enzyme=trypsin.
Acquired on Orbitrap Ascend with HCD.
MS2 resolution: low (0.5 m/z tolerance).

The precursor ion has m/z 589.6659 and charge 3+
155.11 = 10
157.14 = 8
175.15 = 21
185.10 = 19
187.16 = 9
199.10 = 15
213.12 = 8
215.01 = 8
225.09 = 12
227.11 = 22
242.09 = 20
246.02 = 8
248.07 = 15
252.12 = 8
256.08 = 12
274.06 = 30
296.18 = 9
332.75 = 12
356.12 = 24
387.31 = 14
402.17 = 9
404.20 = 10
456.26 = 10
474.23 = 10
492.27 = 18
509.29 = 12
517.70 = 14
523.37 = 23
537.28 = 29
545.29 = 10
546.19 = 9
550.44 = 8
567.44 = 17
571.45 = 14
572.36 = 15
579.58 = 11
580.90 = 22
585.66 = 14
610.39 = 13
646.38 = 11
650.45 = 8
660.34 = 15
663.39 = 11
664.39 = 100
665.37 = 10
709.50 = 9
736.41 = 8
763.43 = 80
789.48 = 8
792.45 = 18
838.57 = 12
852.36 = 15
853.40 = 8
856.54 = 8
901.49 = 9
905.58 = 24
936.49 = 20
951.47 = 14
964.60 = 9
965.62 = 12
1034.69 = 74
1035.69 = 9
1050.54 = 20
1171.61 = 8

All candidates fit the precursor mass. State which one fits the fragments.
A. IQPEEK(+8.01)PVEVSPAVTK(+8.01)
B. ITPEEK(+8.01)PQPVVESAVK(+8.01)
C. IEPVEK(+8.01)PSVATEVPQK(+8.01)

Option A, IQPEEK(+8.01)PVEVSPAVTK(+8.01).

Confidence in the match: almost certain, 99%
Matched peaks:
y14++	763.43
y10	1034.69
y5	523.37
b2	242.09
y10++	517.70
y6	610.39
b2-NH3	225.09
y2	256.08
y8	838.57
b10++	579.58
y1	155.11
y10 M+1	1035.69
y7	709.50
y12++	650.45